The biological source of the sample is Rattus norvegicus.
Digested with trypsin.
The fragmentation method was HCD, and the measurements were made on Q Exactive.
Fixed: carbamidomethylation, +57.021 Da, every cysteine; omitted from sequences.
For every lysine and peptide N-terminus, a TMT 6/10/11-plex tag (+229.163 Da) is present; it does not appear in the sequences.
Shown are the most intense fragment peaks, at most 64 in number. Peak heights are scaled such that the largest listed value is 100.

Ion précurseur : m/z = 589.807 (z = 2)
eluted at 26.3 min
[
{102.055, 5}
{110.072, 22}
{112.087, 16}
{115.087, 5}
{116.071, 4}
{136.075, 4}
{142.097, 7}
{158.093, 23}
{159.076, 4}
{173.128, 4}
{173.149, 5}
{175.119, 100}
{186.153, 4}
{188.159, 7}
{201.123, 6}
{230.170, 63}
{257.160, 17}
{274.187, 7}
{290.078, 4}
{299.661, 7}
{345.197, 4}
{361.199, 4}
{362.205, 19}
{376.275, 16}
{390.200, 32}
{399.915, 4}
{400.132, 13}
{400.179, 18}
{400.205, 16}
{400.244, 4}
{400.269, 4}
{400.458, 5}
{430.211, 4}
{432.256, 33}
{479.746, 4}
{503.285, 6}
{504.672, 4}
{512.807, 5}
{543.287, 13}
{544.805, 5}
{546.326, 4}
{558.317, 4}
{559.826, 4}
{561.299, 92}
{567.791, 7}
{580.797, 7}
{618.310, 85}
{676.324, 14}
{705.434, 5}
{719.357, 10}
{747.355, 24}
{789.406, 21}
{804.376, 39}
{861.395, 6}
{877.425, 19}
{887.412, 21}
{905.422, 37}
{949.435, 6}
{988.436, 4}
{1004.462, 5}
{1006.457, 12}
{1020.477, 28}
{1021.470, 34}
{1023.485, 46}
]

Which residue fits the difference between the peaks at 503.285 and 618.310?
Spacing 115.025 -> aspartate (D), residue mass 115.027.

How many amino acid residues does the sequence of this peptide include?
Residues: 8.

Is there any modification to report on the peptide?
No, none.

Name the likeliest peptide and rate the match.
CLDEGTVR
ID confidence: 99%
Runners-up: none in contention

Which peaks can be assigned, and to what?
mz,ion
175.12,y1
274.19,y2
432.26,y4
561.30,y5
676.32,y6
789.41,y7
390.20,b1
503.29,b2
618.31,b3
747.36,b4
804.38,b5
905.42,b6
158.09,y1-NH3
257.16,y2-NH3
543.29,y5-H2O
887.41,b6-H2O
362.21,a1
719.36,a4
877.43,a6
580.80,prec-H2O^2
159.08,int GT
173.13,int TV-CO
201.12,int TV
102.06,imm. E
112.09,imm. R-NH3
230.17,cleaved tag

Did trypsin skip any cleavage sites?
None present.

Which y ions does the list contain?
y1, y2, y4, y5, y6 and y7.

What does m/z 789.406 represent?
The signal at m/z 789.406 is annotated y7: the last 7 residues (LDEGTVR), charge 1+.

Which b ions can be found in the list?
b1, b2, b3, b4, b5 and b6.